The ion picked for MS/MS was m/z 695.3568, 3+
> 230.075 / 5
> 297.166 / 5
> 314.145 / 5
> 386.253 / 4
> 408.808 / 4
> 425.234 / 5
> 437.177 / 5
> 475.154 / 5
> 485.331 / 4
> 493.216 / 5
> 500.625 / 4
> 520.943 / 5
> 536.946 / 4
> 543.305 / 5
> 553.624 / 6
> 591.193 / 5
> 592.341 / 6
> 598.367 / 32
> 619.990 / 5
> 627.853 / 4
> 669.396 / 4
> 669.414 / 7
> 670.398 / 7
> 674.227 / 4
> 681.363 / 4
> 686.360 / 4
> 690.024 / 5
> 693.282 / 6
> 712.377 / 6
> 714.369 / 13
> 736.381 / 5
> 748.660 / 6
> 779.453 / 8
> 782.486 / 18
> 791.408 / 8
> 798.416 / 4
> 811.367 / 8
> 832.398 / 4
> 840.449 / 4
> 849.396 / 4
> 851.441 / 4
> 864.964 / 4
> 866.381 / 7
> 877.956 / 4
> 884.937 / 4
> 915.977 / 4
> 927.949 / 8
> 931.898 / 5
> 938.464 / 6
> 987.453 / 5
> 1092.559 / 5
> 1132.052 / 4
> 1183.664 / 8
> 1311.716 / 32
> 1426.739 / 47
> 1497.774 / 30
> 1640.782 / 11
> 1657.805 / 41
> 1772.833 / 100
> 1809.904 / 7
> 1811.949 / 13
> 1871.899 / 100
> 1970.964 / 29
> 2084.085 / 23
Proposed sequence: IVVDC(cam)AN(deam)GATYHIAPNVLR
Reliability: high, 99%
Mods: carbamidomethylation on C5 and deamidation on N7
Elemental formula: C91H146N26O28S
Error: -1.7 ppm
Cleavages seen: 13 of 18
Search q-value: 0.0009
Protein match: Phosphoglucosamine mutase (glmM, Q8X9L2)
Location: 177-195
Order not fixed by the main ion series: T10-H12, P15-N16, V17-R19
Fragment matches: 592.34 y(10)++; 598.37 y(5); 627.85 y(11)++; 669.40 y(6); 782.49 y(7); 849.40 b(16)++; 927.95 y(17)-NH3++; 1183.66 y(10); 1311.72 y(12); 1426.74 y(13); 1497.77 y(14); 1640.78 y(15)-NH3; 1657.81 y(15); 1772.83 y(16); 1871.90 y(17); 1970.96 y(18)

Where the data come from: Organisms in this study: Saccharomyces cerevisiae and Escherichia coli str. K-12 substr. W3110. The protein sample was treated with trypsin for digestion. The instrument was Bruker Daltonics timsTOF series.